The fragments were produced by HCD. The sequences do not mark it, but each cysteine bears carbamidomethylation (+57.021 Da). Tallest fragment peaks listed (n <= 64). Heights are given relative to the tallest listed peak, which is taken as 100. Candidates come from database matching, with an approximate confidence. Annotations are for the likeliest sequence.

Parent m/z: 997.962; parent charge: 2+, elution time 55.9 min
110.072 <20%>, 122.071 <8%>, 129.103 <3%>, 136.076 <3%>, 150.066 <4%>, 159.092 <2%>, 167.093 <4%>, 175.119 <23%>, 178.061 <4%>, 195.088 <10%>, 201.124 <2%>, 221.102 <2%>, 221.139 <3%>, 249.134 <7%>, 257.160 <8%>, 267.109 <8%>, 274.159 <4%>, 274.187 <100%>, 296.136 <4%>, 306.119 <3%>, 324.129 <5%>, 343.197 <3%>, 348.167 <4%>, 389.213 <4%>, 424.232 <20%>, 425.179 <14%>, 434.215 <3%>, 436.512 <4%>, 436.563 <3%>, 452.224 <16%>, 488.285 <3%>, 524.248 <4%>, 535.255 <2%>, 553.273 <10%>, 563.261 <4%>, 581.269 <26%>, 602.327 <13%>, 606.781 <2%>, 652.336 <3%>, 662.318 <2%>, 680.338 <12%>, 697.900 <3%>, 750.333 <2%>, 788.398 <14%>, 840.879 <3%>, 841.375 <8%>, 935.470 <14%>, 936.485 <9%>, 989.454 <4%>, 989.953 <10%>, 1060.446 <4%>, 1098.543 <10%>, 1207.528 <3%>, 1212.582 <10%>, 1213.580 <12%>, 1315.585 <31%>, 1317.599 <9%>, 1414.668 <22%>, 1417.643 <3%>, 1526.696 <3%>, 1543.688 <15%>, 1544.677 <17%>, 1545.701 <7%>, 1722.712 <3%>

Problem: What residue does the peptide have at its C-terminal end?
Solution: Arginine (R)

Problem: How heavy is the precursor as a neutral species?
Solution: The expression (m/z − 1.00728) × 2 evaluates to 1993.909 Da.

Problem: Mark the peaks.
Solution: 175.119 y(1), 274.187 y(2), 389.213 y(3), 488.285 y(4), 602.327 y(5), 788.398 y(6), 935.470 y(7), 1098.543 y(8), 1212.582 y(9), 201.124 b(2), 524.248 b(5), 1060.446 b(9), 1207.528 b(10), 257.160 y(2)-NH3, 989.454 p-NH3 2+, 167.093 int GH-CO, 195.088 int GH, 267.109 int HE, 296.136 int TGH, 306.119 int GHE-H2O, 324.129 int GHE, 425.179 int TGHE, 110.072 imm(H), 136.076 imm(Y), 159.092 imm(W), 1213.580 y(9) M+1

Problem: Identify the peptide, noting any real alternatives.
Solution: VTGHEVCNYFWNVDVR
ID confidence: almost certain
Alternative assignments: n/a

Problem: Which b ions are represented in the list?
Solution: b2, b5, b9 and b10.

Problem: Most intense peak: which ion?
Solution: At m/z 274.187: y(2), corresponding to the last 2 residues (VR), charge 1+.

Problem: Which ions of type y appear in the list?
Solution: y1, y2, y3, y4, y5, y6, y7, y8 and y9.